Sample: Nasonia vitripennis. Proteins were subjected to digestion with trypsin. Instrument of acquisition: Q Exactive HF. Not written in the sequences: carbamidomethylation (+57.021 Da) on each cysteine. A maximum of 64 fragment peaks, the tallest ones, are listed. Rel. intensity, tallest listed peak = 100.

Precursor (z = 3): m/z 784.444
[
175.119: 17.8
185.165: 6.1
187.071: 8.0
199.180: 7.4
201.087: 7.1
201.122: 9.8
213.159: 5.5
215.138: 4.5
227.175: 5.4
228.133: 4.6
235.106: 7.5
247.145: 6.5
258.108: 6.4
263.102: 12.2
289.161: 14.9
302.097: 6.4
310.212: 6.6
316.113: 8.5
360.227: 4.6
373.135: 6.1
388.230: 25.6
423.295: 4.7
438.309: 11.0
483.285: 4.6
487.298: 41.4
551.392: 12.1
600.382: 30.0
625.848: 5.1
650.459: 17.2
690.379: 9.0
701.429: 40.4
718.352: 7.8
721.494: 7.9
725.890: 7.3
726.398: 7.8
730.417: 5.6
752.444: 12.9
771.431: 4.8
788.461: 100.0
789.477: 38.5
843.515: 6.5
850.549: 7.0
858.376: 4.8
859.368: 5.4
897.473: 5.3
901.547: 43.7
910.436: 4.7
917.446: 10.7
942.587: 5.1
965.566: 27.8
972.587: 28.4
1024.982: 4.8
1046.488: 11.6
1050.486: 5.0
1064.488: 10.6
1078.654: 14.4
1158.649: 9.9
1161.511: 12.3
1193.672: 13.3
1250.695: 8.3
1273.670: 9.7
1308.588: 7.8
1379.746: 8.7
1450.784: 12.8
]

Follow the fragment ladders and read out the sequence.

The uncharged mass of the precursor at m/z 784.444 (3+) is 2350.310 Da.

Here is the y series, read from the C-terminus and starting from water plus a proton (19.018):
y1 175.119: +156.101 = R
y2 289.161: +114.042 = N
y3 388.230: +99.069 = V
y4 487.298: +99.068 = V
y5 600.382: +113.084 = L/I
y6 701.429: +101.047 = T
y7 788.461: +87.032 = S
y8 901.547: +113.086 = L/I
y9 972.587: +71.040 = A
y? 1158.649: +186.062 = a gap consistent with W, or A + D, or E + G
y? 1273.670: +115.021 = D
What remains between the final y ion and the whole peptide (MH+)? 1077.65 = an unassigned stretch

With a proton (1.007) as the starting point, the b ladder from the N-terminus reads:
b? 438.309: +437.302 = an unassigned stretch
b? 551.392: +113.083 = L/I
b? 650.459: +99.067 = V
b? 721.494: +71.035 = A
b? 850.549: +129.055 = E
b? 965.566: +115.017 = D
b? 1078.654: +113.088 = L/I
b? 1193.672: +115.018 = D
b? 1250.695: +57.023 = G
b? 1379.746: +129.051 = E
b? 1450.784: +71.038 = A

Reading, N- to C-terminus: <gap 437.302>LVAEDLDGEALSTLVVNR (unresolved stretches are given as masses). Mass does not tell L from I, so L stands for either.

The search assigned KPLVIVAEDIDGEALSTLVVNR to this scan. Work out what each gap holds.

437.302 = KPLV (calculated 437.300)
Calculated mass 2350.311 Da; observed 2350.310 Da.

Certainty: secure, 99%
Peak assignments:
  175.119 y1
  185.165 int LV-CO
  187.071 int GE
  201.087 int AE
  201.122 int LS
  213.159 int LV
  215.138 int TL
  258.108 int GEA
  289.161 y2
  302.097 int DGE
  310.212 int PLV
  316.113 int AED
  373.135 int DGEA
  388.230 y3
  423.295 int PLVI
  438.309 b4
  483.285 b9++
  487.298 y4
  551.392 b5
  600.382 y5
  625.848 b12++
  650.459 b6
  690.379 b13++
  701.429 y6
  721.494 b7
  725.890 b14++
  726.398 b14++ iso1
  771.431 y7-NH3
  788.461 y7
  850.549 b8
  901.547 y8
  965.566 b9
  972.587 y9
  1078.654 b10
  1158.649 y11
  1193.672 b11
  1250.695 b12
  1273.670 y12
  1379.746 b13
  1450.784 b14